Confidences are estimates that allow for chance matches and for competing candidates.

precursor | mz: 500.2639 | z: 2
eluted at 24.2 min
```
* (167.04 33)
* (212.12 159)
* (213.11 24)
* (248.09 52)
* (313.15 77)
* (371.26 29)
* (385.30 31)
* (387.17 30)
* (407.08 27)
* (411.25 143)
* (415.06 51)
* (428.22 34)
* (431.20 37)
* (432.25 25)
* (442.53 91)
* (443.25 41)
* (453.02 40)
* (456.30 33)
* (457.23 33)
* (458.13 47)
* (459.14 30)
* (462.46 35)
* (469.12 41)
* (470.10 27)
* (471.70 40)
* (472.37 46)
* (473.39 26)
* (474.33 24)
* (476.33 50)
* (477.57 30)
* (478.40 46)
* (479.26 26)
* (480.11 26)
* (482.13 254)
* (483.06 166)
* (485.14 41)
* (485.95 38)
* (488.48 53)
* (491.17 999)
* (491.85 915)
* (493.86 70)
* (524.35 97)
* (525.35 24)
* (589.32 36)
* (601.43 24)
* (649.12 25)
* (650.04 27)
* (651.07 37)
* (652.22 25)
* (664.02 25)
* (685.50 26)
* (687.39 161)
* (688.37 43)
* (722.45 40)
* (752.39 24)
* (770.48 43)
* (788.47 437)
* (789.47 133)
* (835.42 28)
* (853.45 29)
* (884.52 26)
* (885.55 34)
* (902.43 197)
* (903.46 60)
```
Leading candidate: PNTYIYTK
ID confidence: confident
Calculated monoisotopic mass: 998.5073 Da
Error: +5.9 ppm
Intensity explained: 51%
Backbone bonds with an ion: 7 of 7
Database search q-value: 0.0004
Residues the ladder does not order: none
What each peak is:
mz,ion
212.12,b2
248.09,y2
313.15,b3
411.25,y3
458.13,b4-H2O
476.33,b4
491.17,precursor-H2O++
524.35,y4
525.35,y4 M+1
589.32,b5
687.39,y5
688.37,y5 M+1
752.39,b6
770.48,y6-H2O
788.47,y6
789.47,y6 M+1
835.42,b7-H2O
853.45,b7
884.52,y7-H2O
902.43,y7
903.46,y7 M+1

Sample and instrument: Conditions of this sample: run type: standard; material: synthetic tryptic peptide pool. Tandem mass spectra were obtained on Orbitrap Fusion ETD by means of CID fragmentation. MS2 resolution: low (0.5 m/z tolerance). No biological sample was used; the peptides were synthesised.